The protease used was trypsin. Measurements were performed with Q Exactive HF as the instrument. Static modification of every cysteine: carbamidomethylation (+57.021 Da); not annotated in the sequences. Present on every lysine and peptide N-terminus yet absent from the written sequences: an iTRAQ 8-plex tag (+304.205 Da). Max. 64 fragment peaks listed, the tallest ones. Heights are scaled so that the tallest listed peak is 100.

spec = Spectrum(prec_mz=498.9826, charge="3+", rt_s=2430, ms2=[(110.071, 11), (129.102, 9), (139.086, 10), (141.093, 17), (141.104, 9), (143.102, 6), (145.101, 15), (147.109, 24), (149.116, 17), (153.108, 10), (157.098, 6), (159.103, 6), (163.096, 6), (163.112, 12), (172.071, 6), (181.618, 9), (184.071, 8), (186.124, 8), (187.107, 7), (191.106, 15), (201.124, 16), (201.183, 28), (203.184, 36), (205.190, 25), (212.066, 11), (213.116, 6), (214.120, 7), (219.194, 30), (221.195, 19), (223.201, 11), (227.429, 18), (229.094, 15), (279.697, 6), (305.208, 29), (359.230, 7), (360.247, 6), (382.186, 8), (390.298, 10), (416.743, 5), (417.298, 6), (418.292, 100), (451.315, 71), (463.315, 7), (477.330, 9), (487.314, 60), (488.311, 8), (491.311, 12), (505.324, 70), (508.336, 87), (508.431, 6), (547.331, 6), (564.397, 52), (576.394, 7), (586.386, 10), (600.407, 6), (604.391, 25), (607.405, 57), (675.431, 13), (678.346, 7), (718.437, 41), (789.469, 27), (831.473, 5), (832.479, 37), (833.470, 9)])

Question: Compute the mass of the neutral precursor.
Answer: 1493.926 Da, calculated as (m/z − 1.00728) × 3.

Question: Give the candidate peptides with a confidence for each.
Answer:
  LSVNNVLK: 99%

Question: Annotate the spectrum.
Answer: 305.21 cleaved tag, 390.30 a1, 418.29 b1, 451.32 y1, 477.33 a2, 487.31 b2-H2O, 505.32 b2, 564.40 y2, 576.39 a3, 586.39 b3-H2O, 604.39 b3, 718.44 b4, 832.48 b5

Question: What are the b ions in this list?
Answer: b1, b2, b3, b4 and b5.